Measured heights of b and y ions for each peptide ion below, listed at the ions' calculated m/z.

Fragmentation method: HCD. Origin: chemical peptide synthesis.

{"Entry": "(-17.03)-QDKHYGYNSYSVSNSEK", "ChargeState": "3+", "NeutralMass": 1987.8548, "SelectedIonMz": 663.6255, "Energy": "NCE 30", "moz": [750.363, 663.331, 564.262, 913.426, 538.725, 1000.458, 495.209, 655.283, 1076.443, 477.230, 875.368, 363.187, 989.411, 620.257, 147.113, 712.305, 438.188, 457.217, 276.155, 492.220, 1114.501, 332.169, 713.307, 857.361, 356.656, 1239.506, 1326.539], "intensity": [1.000, 0.530, 0.510, 0.240, 0.170, 0.140, 0.130, 0.130, 0.110, 0.090, 0.090, 0.080, 0.080, 0.060, 0.050, 0.050, 0.040, 0.040, 0.030, 0.030, 0.030, 0.020, 0.020, 0.020, 0.010, 0.010, 0.010], "ion": ["y7+", "y6+", "y5+", "y8+", "b9++", "y9+", "b8++", "b5+", "b9+", "y4+", "b7+", "y3+", "b8+", "b10++", "y1+", "b6+", "b7++", "y8++", "y2+", "b4+", "y10+", "y6++", "b12++", "b15++", "b6++", "b10+", "b11+"]}

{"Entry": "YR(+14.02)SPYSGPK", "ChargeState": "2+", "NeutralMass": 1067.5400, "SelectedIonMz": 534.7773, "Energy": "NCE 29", "moz": [825.389, 244.166, 735.367, 301.187, 768.367, 681.336, 388.219, 648.335, 147.113, 421.219, 413.198, 334.187, 461.725, 453.246, 551.282], "intensity": [1.000, 0.550, 0.340, 0.320, 0.260, 0.210, 0.170, 0.120, 0.080, 0.070, 0.060, 0.050, 0.040, 0.020, 0.020], "ion": ["b7+", "y2+", "y7+", "y3+", "b6+", "b5+", "y4+", "y6+", "y1+", "b3+", "b7++", "b2+", "b8++", "y8++", "y5+"]}

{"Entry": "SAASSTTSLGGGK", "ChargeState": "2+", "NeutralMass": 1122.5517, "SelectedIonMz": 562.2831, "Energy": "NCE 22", "moz": [894.453, 159.076, 807.421, 965.490, 230.114, 483.249, 720.389, 619.341, 317.146, 518.293, 318.177, 431.261, 518.767, 261.156, 447.730, 505.225, 204.134, 606.273, 806.389, 147.113, 693.305, 863.411], "intensity": [1.000, 0.930, 0.790, 0.770, 0.720, 0.590, 0.530, 0.370, 0.360, 0.220, 0.180, 0.090, 0.080, 0.070, 0.060, 0.050, 0.030, 0.030, 0.020, 0.010, 0.010, 0.010], "ion": ["y10+", "b2+", "y9+", "y11+", "b3+", "y11++", "y8+", "y7+", "b4+", "y6+", "y4+", "y5+", "y12++", "y3+", "y10++", "b6+", "y2+", "b7+", "b9+", "y1+", "b8+", "b10+"]}

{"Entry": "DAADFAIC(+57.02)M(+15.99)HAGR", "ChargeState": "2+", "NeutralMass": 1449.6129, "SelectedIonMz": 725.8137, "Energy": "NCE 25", "moz": [747.302, 931.424, 860.387, 539.750, 632.782, 591.241, 373.135, 187.071, 597.263, 1078.492, 668.300, 232.140, 520.204, 1193.519, 303.178, 440.236, 704.325, 258.108, 587.272, 1219.487, 466.215, 1148.450, 175.119, 1264.556, 430.697, 1011.391, 1276.509], "intensity": [1.000, 0.890, 0.740, 0.710, 0.700, 0.600, 0.470, 0.450, 0.450, 0.380, 0.340, 0.320, 0.310, 0.260, 0.210, 0.210, 0.210, 0.200, 0.190, 0.160, 0.150, 0.110, 0.090, 0.090, 0.080, 0.060, 0.040], "ion": ["y6+", "y8+", "y7+", "y9++", "y11++", "b6+", "b4+", "b2+", "y10++", "y9+", "y12++", "y2+", "b5+", "y10+", "y3+", "y4+", "b7+", "b3+", "y5+", "b11+", "y8++", "b10+", "y1+", "y11+", "y7++", "b9+", "b12+"]}